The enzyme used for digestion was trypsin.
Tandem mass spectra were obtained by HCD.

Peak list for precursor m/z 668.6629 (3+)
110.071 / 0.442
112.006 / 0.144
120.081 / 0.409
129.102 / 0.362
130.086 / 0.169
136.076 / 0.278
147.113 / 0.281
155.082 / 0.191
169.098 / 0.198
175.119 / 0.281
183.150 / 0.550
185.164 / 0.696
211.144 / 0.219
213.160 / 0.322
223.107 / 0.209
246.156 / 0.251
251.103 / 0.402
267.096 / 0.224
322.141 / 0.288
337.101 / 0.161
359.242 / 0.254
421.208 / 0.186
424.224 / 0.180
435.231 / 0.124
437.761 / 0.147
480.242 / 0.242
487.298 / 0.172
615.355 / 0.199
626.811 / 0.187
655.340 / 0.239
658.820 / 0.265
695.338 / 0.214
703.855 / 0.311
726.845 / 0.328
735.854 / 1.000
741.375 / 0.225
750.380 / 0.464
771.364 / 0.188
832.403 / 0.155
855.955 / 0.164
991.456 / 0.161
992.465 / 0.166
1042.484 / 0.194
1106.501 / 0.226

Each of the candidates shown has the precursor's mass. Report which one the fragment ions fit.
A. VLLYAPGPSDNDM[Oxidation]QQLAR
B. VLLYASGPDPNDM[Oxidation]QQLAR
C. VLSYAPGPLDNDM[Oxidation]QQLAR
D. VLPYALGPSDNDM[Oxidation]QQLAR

Answer: C (VLSYAPGPLDNDM[Oxidation]QQLAR). Matched fragment ions of the b and y series: 8 for A, 7 for B, 11 for C and 8 for D.

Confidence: 99%
Labelled peaks: 136.076 -> immonium Y, 175.119 -> y1, 185.164 -> a2, 213.160 -> b2, 246.156 -> y2, 322.141 -> internal-SYA, 359.242 -> y3, 480.242 -> internal-PGPLD, 487.298 -> y4, 615.355 -> y5, 658.820 -> y11 2+, 703.855 -> y13-CH4SO 2+, 726.845 -> y13-H2O 2+, 735.854 -> y13 2+, 771.364 -> y14 2+, 991.456 -> y8, 992.465 -> y8 iso1, 1106.501 -> y9